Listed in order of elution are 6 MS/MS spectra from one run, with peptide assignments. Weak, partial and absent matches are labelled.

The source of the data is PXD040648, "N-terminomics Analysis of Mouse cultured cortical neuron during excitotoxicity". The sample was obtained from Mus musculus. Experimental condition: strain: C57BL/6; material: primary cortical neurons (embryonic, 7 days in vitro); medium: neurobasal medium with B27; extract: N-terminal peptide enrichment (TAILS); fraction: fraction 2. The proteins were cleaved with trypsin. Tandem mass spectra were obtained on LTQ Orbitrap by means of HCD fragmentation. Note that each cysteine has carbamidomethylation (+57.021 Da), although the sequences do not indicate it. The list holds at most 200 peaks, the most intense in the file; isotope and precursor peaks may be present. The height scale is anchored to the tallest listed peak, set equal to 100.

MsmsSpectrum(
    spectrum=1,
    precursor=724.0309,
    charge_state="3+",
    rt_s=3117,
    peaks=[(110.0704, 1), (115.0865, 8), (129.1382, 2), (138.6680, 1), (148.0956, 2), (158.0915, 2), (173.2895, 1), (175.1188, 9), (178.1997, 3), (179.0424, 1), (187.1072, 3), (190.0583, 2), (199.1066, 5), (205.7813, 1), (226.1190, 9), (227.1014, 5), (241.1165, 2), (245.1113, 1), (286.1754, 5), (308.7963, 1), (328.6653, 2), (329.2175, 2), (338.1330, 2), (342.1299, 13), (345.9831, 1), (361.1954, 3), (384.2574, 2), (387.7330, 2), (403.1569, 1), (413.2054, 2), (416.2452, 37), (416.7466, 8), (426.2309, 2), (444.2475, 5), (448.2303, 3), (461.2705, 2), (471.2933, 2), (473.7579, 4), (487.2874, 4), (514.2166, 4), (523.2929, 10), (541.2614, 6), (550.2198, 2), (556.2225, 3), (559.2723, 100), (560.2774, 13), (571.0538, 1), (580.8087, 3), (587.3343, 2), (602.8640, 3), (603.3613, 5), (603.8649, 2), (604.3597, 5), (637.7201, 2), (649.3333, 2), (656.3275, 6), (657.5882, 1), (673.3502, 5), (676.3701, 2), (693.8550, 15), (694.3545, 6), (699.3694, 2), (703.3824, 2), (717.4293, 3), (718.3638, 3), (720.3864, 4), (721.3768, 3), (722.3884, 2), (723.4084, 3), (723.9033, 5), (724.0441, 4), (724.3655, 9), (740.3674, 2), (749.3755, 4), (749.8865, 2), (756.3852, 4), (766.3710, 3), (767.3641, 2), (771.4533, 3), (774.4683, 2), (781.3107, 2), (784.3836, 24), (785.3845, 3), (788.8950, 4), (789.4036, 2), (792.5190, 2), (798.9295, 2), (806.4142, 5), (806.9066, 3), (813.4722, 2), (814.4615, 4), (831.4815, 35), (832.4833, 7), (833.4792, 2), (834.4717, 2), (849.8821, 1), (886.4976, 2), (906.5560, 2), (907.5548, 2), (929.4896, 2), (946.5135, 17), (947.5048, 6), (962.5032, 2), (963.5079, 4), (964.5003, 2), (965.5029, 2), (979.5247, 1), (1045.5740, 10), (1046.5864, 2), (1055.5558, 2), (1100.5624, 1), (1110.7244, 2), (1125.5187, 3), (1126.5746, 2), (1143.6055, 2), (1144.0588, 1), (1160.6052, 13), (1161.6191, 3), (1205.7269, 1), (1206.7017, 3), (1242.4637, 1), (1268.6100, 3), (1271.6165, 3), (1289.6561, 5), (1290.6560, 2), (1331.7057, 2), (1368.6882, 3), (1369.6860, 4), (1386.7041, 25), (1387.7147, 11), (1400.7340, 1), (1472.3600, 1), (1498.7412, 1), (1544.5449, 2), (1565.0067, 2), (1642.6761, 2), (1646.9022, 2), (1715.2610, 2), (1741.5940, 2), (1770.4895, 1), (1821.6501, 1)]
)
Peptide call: [Dimethyl]-KEASDPQPEDVDGGLK[Dimethyl]SWR
Chance of being right: 0.50
Other contenders: K[Dimethyl]EASDPQPEDVDGGLK[Dimethyl]SWR [0.35]
Peak annotations under the best match: 175.1188 = y1; 361.1954 = y2; 448.2303 = y3; 604.3597 = y4; 717.4293 = y5; 774.4683 = y6; 387.7330 = y6^2+; 831.4815 = y7; 416.2452 = y7^2+; 946.5135 = y8; 473.7579 = y8^2+; 1045.5740 = y9; 523.2929 = y9^2+; 1160.6052 = y10; 580.8087 = y10^2+; 1289.6561 = y11; 1386.7041 = y12; 693.8550 = y12^2+; 806.4142 = y14^2+; 286.1754 = b2; 444.2475 = b4; 559.2723 = b5; 656.3275 = b6; 328.6653 = b6^2+; 784.3836 = b7; 1125.5187 = b10; 158.0915 = y1-NH3; 587.3343 = y4-NH3; 813.4722 = y7-H2O; 814.4615 = y7-NH3; 929.4896 = y8-NH3; 1271.6165 = y11-H2O; 1368.6882 = y12-H2O; 1369.6860 = y12-NH3; 749.3755 = y13-NH3^2+; 426.2309 = b4-H2O; 541.2614 = b5-H2O; 766.3710 = b7-H2O; 767.3641 = b7-NH3; 129.1382 = a1; 329.2175 = a3; 756.3852 = a7; 718.3638 = parent-NH3^3+; 199.1066 = int. PE-CO; 226.1190 = int. PQ; 227.1014 = int. PE; 342.1299 = int. PED; 384.2574 = int. GGLK[Dimethyl]; 556.2225 = int. PEDVD; 416.7466 = y7^2+ isotope; 560.2774 = b5 isotope; 694.3545 = y12^2+ isotope; 785.3845 = b7 isotope; 832.4833 = y7 isotope; 833.4792 = y7 2nd isotope; 1046.5864 = y9 isotope; 1290.6560 = y11 isotope; 1387.7147 = y12 isotope

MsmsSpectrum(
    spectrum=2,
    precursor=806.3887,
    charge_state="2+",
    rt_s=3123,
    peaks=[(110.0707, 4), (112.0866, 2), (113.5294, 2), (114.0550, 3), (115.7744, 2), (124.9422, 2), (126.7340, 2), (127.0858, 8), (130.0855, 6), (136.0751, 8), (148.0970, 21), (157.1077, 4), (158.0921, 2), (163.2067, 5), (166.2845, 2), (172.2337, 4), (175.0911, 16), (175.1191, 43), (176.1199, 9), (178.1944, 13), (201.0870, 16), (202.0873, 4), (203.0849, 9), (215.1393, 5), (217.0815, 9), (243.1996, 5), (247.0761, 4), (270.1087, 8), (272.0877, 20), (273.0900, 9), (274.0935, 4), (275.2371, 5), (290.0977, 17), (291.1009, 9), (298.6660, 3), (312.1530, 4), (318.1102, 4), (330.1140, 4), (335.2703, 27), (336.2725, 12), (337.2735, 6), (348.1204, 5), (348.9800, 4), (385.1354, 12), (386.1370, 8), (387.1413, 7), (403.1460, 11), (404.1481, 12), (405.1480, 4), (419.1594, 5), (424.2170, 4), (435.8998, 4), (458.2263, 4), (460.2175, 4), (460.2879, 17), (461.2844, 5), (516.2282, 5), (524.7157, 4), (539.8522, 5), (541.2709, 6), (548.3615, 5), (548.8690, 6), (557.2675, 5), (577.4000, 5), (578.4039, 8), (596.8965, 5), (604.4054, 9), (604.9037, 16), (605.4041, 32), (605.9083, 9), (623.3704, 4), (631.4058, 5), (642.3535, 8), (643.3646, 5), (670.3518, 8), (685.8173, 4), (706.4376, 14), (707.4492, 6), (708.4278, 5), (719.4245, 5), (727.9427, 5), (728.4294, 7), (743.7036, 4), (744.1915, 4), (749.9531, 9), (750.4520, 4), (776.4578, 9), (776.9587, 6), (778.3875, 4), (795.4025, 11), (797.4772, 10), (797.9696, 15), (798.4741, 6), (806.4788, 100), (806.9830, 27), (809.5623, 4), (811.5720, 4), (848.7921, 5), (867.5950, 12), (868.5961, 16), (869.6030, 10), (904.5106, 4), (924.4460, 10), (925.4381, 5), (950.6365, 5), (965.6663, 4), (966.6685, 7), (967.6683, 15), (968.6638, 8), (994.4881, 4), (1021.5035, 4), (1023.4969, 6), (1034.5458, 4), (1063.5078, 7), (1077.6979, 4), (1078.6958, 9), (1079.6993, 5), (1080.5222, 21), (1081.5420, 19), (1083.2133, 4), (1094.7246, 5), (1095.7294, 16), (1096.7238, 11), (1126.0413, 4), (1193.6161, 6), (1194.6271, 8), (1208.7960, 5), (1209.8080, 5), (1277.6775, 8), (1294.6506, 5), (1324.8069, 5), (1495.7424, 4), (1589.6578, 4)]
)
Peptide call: AMDTLGVEYGDK[Dimethyl]ER
Chance of being right: 0.85
Other contenders: none found
Peak annotations: 175.1191 = y1; 460.2879 = y3; 795.4025 = y6; 924.4460 = y7; 1023.4969 = y8; 1080.5222 = y9; 1193.6161 = y10; 1294.6506 = y11; 203.0849 = b2; 318.1102 = b3; 419.1594 = b4; 157.1077 = y1-H2O; 158.0921 = y1-NH3; 778.3875 = y6-NH3; 1063.5078 = y9-NH3; 175.0911 = a2; 330.1140 = int. MDT-H2O; 348.1204 = int. MDT; 458.2263 = int. GDK[Dimethyl]E; 112.0866 = immonium R-NH3; 136.0751 = immonium Y; 1194.6271 = y10 isotope

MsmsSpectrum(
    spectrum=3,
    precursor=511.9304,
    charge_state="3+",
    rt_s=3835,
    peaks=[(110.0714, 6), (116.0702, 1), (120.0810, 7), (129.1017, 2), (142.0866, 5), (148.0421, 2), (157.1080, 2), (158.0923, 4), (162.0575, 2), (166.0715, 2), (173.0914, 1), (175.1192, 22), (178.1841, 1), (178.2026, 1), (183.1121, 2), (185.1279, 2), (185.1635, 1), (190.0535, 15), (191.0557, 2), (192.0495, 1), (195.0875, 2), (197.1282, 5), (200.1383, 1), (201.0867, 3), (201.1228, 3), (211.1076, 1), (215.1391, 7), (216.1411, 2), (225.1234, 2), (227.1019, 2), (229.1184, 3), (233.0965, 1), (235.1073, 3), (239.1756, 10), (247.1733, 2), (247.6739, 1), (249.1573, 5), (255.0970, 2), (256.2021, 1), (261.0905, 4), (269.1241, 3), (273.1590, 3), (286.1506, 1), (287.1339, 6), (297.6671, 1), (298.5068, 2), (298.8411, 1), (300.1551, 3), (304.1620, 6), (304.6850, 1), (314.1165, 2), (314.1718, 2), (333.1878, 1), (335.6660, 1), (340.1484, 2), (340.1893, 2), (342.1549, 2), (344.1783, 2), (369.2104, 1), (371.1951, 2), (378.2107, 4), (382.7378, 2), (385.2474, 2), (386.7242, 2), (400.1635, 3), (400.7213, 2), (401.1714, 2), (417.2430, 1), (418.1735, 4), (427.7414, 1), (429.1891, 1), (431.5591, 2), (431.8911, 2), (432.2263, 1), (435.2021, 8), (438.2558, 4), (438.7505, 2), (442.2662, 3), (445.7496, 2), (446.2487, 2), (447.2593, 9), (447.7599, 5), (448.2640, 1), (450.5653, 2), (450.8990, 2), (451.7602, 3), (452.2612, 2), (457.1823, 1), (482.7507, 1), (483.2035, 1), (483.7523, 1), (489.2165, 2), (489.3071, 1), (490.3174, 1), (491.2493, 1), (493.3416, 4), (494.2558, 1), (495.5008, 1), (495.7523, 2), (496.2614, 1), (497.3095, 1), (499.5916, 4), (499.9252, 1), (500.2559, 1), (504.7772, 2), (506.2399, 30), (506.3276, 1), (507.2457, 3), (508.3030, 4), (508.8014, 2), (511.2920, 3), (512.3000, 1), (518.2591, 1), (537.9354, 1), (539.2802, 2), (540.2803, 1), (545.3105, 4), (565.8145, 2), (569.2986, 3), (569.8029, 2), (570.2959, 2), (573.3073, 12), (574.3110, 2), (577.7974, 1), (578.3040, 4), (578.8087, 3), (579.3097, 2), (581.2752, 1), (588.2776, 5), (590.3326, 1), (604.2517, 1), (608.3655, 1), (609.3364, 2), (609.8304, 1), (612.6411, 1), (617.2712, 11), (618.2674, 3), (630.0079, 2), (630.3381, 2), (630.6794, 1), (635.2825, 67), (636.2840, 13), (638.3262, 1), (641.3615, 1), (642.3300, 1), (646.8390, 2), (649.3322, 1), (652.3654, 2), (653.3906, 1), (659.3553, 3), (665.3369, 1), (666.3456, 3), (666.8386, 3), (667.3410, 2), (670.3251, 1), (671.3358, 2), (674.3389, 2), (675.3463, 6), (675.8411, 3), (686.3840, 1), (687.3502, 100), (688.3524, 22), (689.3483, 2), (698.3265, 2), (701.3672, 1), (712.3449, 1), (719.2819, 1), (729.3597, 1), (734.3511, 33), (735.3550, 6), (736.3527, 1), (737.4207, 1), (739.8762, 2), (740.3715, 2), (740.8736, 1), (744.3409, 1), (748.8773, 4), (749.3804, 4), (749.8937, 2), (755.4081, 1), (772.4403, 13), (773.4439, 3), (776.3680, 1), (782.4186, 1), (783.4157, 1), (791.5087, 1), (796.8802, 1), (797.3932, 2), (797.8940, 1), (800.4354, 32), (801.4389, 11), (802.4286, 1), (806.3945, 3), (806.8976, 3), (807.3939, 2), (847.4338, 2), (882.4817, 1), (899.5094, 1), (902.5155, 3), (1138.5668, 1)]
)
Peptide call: VK[Dimethyl]EGMNIVEAMER
Chance of being right: 0.85
Other contenders: none found
Peak annotations: 175.1192 = y1; 304.1620 = y2; 435.2021 = y3; 506.2399 = y4; 635.2825 = y5; 734.3511 = y6; 847.4338 = y7; 256.2021 = b2; 385.2474 = b3; 442.2662 = b4; 573.3073 = b5; 687.3502 = b6; 344.1783 = b6^2+; 800.4354 = b7; 400.7213 = b7^2+; 899.5094 = b8; 157.1080 = y1-H2O; 158.0923 = y1-NH3; 286.1506 = y2-H2O; 287.1339 = y2-NH3; 418.1735 = y3-NH3; 489.2165 = y4-NH3; 617.2712 = y5-H2O; 239.1756 = b2-NH3; 670.3251 = b6-NH3; 335.6660 = b6-NH3^2+; 782.4186 = b7-H2O; 882.4817 = b8-NH3; 671.3358 = b12-H2O^2+; 545.3105 = a5; 659.3553 = a6; 772.4403 = a7; 173.0914 = int. EA-CO; 201.0867 = int. EA; 201.1228 = int. VE-CO; 211.1076 = int. VE-H2O; 229.1184 = int. VE; 233.0965 = int. ME-CO; 261.0905 = int. ME; 300.1551 = int. VEA; 507.2457 = y4 isotope; 574.3110 = b5 isotope; 636.2840 = y5 isotope; 688.3524 = b6 isotope; 735.3550 = y6 isotope; 736.3527 = y6 2nd isotope; 773.4439 = a7 isotope; 783.4157 = b7-H2O isotope; 801.4389 = b7 isotope

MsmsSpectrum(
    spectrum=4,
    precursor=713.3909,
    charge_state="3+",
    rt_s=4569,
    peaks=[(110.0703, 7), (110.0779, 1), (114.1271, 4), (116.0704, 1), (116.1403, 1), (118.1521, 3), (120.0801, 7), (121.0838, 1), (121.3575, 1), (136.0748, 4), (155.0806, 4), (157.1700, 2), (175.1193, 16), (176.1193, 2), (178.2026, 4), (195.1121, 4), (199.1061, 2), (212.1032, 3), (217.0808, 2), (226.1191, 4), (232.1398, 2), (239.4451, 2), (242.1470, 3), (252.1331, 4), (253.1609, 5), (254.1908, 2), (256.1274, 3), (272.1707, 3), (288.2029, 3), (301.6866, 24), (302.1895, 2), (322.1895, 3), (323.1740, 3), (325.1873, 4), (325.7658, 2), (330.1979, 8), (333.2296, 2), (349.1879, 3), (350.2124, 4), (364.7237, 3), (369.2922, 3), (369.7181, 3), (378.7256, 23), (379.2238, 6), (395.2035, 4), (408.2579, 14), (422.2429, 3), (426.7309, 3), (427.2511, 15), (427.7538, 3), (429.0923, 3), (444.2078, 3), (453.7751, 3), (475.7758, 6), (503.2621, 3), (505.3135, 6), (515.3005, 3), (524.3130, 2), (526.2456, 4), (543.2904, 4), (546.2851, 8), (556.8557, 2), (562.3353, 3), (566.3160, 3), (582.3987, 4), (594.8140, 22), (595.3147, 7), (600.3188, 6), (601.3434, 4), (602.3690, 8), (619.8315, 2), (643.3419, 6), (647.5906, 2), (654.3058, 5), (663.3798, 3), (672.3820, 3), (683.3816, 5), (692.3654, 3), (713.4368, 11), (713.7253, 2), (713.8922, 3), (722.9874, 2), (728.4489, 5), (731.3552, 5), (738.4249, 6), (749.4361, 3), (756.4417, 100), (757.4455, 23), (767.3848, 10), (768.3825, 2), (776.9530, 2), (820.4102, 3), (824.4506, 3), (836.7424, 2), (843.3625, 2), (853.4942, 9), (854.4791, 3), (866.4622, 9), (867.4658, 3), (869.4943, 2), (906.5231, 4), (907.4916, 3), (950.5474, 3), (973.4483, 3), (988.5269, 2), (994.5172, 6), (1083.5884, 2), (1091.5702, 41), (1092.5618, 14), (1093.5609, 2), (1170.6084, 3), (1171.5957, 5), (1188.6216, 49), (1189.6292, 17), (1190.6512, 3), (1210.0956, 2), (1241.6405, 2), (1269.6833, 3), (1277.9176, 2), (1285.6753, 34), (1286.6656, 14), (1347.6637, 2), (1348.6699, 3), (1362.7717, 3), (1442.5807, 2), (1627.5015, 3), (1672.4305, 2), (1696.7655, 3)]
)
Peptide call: [Dimethyl]-KPPGPPPGPPPPQVLQMYGR
Chance of being right: 0.90
Other contenders: none found
Peak annotations: 175.1193 = y1; 232.1398 = y2; 395.2035 = y3; 526.2456 = y4; 654.3058 = y5; 767.3848 = y6; 866.4622 = y7; 994.5172 = y8; 1091.5702 = y9; 546.2851 = y9^2+; 1188.6216 = y10; 594.8140 = y10^2+; 1285.6753 = y11; 643.3419 = y11^2+; 408.2579 = b4; 505.3135 = b5; 253.1609 = b5^2+; 602.3690 = b6; 301.6866 = b6^2+; 350.2124 = b7^2+; 756.4417 = b8; 378.7256 = b8^2+; 853.4942 = b9; 427.2511 = b9^2+; 950.5474 = b10; 475.7758 = b10^2+; 1171.5957 = y10-NH3; 333.2296 = b3-H2O; 738.4249 = b8-H2O; 369.7181 = b8-H2O^2+; 515.3005 = b11-H2O^2+; 728.4489 = a8; 155.0806 = int. PG; 195.1121 = int. PP; 226.1191 = int. PQ; 252.1331 = int. PPG; 323.1740 = int. PPQ; 325.1873 = int. PQV; 349.1879 = int. PPGP; 422.2429 = int. PPQV; 503.2621 = int. PGPPPG; 543.2904 = int. PPGPPP; 663.3798 = int. PPQVLQ; 136.0748 = immonium Y; 302.1895 = b6^2+ isotope; 379.2238 = b8^2+ isotope; 427.7538 = b9^2+ isotope; 595.3147 = y10^2+ isotope; 757.4455 = b8 isotope; 768.3825 = y6 isotope; 867.4658 = y7 isotope; 1189.6292 = y10 isotope

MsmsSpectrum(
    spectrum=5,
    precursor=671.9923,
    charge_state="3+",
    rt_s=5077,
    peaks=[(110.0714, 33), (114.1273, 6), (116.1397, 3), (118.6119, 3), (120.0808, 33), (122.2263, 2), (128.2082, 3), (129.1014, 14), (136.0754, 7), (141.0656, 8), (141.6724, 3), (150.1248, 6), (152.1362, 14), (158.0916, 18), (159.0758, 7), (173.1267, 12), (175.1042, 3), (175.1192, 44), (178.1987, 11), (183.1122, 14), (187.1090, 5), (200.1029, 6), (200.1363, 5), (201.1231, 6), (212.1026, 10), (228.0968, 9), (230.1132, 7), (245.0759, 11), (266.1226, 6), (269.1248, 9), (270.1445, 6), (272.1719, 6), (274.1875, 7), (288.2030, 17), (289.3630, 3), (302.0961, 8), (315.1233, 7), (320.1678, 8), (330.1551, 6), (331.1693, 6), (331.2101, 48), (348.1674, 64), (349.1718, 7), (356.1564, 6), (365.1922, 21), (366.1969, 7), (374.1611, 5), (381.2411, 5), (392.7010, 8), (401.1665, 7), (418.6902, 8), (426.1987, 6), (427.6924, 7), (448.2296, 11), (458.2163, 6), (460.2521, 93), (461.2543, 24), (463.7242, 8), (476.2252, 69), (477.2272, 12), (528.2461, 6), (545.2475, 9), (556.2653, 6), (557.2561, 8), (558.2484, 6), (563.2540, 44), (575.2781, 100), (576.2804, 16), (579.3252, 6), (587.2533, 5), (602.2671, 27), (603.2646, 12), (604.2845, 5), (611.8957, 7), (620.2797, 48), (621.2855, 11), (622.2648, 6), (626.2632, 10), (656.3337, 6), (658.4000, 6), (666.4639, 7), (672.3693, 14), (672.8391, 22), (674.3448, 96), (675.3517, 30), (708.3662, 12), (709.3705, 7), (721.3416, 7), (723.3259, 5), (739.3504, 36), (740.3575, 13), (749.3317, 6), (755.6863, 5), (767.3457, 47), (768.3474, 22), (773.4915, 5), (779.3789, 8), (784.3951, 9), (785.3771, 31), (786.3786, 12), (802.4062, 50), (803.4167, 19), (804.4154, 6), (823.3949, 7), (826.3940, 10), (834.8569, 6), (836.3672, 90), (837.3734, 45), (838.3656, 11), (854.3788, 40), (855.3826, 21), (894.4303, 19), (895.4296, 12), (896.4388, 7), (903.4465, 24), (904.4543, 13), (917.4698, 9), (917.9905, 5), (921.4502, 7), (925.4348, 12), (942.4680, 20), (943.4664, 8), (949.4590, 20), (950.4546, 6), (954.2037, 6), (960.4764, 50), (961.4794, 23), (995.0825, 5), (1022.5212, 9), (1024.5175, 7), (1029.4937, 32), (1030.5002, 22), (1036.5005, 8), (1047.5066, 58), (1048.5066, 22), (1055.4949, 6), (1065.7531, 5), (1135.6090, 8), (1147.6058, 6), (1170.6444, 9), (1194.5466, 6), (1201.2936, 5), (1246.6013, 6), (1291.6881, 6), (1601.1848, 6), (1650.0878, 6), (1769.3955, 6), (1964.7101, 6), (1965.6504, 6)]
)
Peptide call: N[Ammonia-loss]LHQSGFSLSGTQVDEGVR
Chance of being right: 0.40
Other contenders: NLHQ[Ammonia-loss]SGFSLSGTQVDEGVR [0.35]
Peak annotations under the best match: 175.1192 = y1; 274.1875 = y2; 331.2101 = y3; 460.2521 = y4; 575.2781 = y5; 674.3448 = y6; 802.4062 = y7; 903.4465 = y8; 960.4764 = y9; 1047.5066 = y10; 348.1674 = b3; 476.2252 = b4; 563.2540 = b5; 620.2797 = b6; 767.3457 = b7; 854.3788 = b8; 427.6924 = b8^2+; 556.2653 = b11^2+; 158.0916 = y1-NH3; 558.2484 = y5-NH3; 656.3337 = y6-H2O; 784.3951 = y7-H2O; 785.3771 = y7-NH3; 392.7010 = y7-H2O^2+; 942.4680 = y9-H2O; 1029.4937 = y10-H2O; 330.1551 = b3-H2O; 458.2163 = b4-H2O; 545.2475 = b5-H2O; 602.2671 = b6-H2O; 749.3317 = b7-H2O; 836.3672 = b8-H2O; 418.6902 = b8-H2O^2+; 949.4590 = b9-H2O; 1194.5466 = b12-H2O; 183.1122 = a2; 320.1678 = a3; 448.2296 = a4; 739.3504 = a7; 141.0656 = int. GT-H2O; 159.0758 = int. GT; 173.1267 = int. SL-CO; 201.1231 = int. SL; 212.1026 = int. TQ-H2O; 230.1132 = int. TQ; 245.0759 = int. DE; 266.1226 = int. HQ; 302.0961 = int. DEG; 401.1665 = int. VDEG; 110.0714 = immonium H; 120.0808 = immonium F; 349.1718 = b3 isotope; 461.2543 = y4 isotope; 477.2272 = b4 isotope; 576.2804 = y5 isotope; 603.2646 = b6-H2O isotope; 621.2855 = b6 isotope; 675.3517 = y6 isotope; 740.3575 = a7 isotope; 768.3474 = b7 isotope; 786.3786 = y7-NH3 isotope; 803.4167 = y7 isotope; 804.4154 = y7 2nd isotope; 837.3734 = b8-H2O isotope; 855.3826 = b8 isotope; 904.4543 = y8 isotope; 943.4664 = y9-H2O isotope; 950.4546 = b9-H2O isotope; 961.4794 = y9 isotope; 1030.5002 = y10-H2O isotope; 1048.5066 = y10 isotope

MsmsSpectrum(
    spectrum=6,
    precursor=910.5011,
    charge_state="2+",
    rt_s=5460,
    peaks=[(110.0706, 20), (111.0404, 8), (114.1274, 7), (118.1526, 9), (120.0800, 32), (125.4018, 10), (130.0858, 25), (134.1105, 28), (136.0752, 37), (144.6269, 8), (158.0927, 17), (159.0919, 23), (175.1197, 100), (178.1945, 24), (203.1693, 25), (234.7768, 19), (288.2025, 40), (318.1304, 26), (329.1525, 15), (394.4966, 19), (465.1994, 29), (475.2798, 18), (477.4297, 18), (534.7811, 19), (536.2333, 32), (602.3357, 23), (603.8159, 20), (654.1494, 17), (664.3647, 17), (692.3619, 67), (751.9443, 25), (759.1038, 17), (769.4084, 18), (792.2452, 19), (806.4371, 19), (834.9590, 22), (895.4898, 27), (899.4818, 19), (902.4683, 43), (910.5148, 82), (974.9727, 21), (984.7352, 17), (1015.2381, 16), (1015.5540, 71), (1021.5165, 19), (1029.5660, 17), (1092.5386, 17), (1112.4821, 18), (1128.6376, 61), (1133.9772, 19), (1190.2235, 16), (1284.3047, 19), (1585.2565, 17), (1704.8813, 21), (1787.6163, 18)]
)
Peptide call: [Dimethyl]-SSDFAK[Dimethyl]IIGNTENLVR
Chance of being right: 0.40
Other contenders: none found
Peak annotations: 175.1197 = y1; 902.4683 = y8; 1015.5540 = y9; 1128.6376 = y10; 751.9443 = y13^2+; 318.1304 = b3; 465.1994 = b4; 536.2333 = b5; 692.3619 = b6; 158.0927 = y1-NH3; 664.3647 = a6; 120.0800 = immonium F